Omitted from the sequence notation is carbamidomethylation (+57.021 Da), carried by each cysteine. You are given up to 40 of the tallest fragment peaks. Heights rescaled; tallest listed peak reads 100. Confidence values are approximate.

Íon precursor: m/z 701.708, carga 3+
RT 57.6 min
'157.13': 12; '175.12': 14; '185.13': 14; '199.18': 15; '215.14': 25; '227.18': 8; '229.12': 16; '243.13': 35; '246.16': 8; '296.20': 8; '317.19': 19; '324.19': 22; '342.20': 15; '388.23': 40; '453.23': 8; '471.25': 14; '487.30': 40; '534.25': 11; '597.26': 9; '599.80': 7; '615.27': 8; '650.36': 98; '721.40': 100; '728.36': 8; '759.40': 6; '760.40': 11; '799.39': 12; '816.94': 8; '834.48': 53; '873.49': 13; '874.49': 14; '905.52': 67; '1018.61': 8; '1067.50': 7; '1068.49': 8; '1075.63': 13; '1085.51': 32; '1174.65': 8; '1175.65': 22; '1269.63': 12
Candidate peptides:
1. ELVEPTSGNTGIALAYVAAAR (0.99)
Mods: none
Formula: C92H151N25O31
Calculated monoisotopic mass: 2102.1008 Da
Share of listed intensity explained: 82%
Bonds covered: 14 of 20
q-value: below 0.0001
Protein: Cysteine synthase (cysK, A0A6L9JIC4)
Residues: 64-84
Neutral mass: 2102.102 Da
Ions assigned:
'157.13': 12 "int IA-CO"; '175.12': 14 "y1"; '185.13': 14 "int IA"; '199.18': 15 "n/a"; '215.14': 25 "a2"; '227.18': 8 "n/a"; '229.12': 16 "int VE"; '243.13': 35 "b2"; '246.16': 8 "y2"; '296.20': 8 "n/a"; '317.19': 19 "y3"; '324.19': 22 "b3-H2O"; '342.20': 15 "b3"; '388.23': 40 "y4"; '453.23': 8 "b4-H2O"; '471.25': 14 "b4"; '487.30': 40 "y5"; '534.25': 11 "n/a"; '597.26': 9 "n/a"; '599.80': 7 "n/a"; '615.27': 8 "n/a"; '650.36': 98 "y6"; '721.40': 100 "y7"; '728.36': 8 "n/a"; '759.40': 6 "y16-H2O(2+)"; '760.40': 11 "n/a"; '799.39': 12 "n/a"; '816.94': 8 "y17(2+)"; '834.48': 53 "y8"; '873.49': 13 "n/a"; '874.49': 14 "n/a"; '905.52': 67 "y9"; '1018.61': 8 "y10"; '1067.50': 7 "b11-H2O"; '1068.49': 8 "b11-NH3"; '1075.63': 13 "y11"; '1085.51': 32 "b11"; '1174.65': 8 "n/a"; '1175.65': 22 "n/a"; '1269.63': 12 "b13"

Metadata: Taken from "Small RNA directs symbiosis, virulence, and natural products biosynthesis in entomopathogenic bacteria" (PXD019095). Sampled organism(s): Photorhabdus laumondii. Digestion: trypsin. The experiment used Q Exactive as its mass spectrometer.